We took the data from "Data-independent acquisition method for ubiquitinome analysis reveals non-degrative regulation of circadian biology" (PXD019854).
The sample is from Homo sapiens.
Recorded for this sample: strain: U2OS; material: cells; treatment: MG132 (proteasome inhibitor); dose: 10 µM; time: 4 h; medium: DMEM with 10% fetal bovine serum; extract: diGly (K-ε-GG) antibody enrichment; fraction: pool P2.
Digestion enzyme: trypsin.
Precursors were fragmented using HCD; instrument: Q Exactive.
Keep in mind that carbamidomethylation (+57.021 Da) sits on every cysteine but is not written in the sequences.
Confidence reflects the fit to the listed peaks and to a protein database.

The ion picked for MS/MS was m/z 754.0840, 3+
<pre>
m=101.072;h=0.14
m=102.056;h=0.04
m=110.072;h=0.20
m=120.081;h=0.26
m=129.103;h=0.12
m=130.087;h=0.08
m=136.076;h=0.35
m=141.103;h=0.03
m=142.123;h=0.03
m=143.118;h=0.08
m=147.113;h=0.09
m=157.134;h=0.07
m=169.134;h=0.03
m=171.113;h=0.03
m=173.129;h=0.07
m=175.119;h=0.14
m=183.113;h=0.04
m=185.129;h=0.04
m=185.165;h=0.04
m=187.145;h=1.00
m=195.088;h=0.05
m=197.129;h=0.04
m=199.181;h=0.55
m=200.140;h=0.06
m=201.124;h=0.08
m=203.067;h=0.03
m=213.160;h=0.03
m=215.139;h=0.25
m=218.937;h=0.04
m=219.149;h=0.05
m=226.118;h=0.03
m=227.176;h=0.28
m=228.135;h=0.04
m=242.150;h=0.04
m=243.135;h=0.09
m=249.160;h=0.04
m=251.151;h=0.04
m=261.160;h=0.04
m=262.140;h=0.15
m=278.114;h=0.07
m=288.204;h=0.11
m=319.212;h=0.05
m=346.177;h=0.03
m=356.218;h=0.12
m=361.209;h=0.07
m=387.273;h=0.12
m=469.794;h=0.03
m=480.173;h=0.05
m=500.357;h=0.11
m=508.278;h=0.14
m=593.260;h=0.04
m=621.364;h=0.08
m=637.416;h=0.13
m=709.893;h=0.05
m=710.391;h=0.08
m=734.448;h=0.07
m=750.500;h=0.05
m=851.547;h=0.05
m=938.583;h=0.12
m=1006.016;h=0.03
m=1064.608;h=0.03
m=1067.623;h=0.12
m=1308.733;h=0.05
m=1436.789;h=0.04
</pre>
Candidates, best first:
- LLELLGHYQESGSVIIFVDK (90%)
Modifications: none | Formula: C105H166N24O31 | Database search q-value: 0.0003 | Protein: Probable ATP-dependent RNA helicase DDX46 (DDX46, Q7L014) | Measured neutral mass: 2259.230 Da | Residues the ladder does not order: L4-E10, S11-V14
Interpreted peaks: 147.113 y1, 262.140 y2, 361.209 y3, 508.278 y4, 621.364 y5, 734.448 y6, 1064.608 y10, 227.176 b2, 356.218 b3, 129.103 y1-H2O, 130.087 y1-NH3, 199.181 a2, 101.072 imm. Q, 102.056 imm. E, 110.072 imm. H, 120.081 imm. F, 136.076 imm. Y